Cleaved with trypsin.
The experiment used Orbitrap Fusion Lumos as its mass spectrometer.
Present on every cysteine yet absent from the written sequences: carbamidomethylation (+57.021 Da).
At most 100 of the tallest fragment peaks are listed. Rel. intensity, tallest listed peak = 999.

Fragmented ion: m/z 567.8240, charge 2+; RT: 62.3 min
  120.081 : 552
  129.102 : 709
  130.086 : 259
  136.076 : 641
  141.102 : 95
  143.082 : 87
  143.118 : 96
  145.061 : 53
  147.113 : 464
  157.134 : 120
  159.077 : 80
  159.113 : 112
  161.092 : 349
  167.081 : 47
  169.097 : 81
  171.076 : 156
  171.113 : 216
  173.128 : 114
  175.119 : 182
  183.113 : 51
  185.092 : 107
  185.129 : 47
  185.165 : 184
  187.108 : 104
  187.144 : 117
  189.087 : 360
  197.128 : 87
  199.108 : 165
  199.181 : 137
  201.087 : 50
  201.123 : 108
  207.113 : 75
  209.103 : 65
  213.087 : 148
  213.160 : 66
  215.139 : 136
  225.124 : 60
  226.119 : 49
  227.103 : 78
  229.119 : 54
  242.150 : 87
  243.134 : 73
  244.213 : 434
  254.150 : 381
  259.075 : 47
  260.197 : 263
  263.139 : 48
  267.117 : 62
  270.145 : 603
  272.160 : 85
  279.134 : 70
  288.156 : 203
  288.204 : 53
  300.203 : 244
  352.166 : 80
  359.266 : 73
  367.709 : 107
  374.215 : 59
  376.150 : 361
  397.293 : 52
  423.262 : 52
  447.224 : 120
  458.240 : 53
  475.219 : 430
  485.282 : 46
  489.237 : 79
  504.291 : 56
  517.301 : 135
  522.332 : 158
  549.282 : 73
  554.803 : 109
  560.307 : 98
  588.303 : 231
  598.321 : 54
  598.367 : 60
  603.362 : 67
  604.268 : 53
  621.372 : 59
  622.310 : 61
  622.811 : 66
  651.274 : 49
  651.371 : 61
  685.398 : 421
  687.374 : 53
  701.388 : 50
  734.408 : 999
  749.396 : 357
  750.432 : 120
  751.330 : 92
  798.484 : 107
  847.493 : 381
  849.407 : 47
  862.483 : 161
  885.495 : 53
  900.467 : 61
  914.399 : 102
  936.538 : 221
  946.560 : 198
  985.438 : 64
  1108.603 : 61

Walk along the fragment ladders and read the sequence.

The precursor m/z of 567.8240 at charge 2+ translates to a neutral mass of 1133.633 Da.

y series, C-terminal end first, starting from the mass of water plus a proton (19.018):
y1 147.113: +128.095 = K
y2 260.197: +113.084 = L/I
y3 359.266: +99.069 = V
y4 522.332: +163.066 = Y
y6 734.408: +212.076 = a gap, perhaps D + P
y7 847.493: +113.085 = L/I
y8 946.560: +99.067 = V
Delta mass, final y ion to intact peptide (MH+): 188.08 = a gap, perhaps G + M, or S + T

The b ions, taken from the N-terminus, build up from a proton (1.007):
b2 189.087: +188.080 = a gap, perhaps G + M, or S + T
b3 288.156: +99.069 = V

Putting the steps together: [gap 188.080]VL[gap 212.076]YVLK. This is not a full sequence. Leu and Ile weigh the same, so both are written L.

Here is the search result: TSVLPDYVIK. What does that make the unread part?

Gap 188.080 -> TS (188.080)
Gap 212.076 -> PD (212.080)
Its calculated mass is 1133.633 Da, and the precursor gives 1133.633.

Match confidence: very strong
Marked peaks:
129.102  y1-H2O
130.086  y1-NH3
136.076  Y immonium
147.113  y1
161.092  a2
171.076  b2-H2O
189.087  b2
260.197  y2
270.145  b3-H2O
288.156  b3
359.266  y3
367.709  y6++
376.150  internal PDY
475.219  internal PDYV
489.237  internal LPDY
517.301  y9++
522.332  y4
588.303  internal PDYVI
734.408  y6
847.493  y7
946.560  y8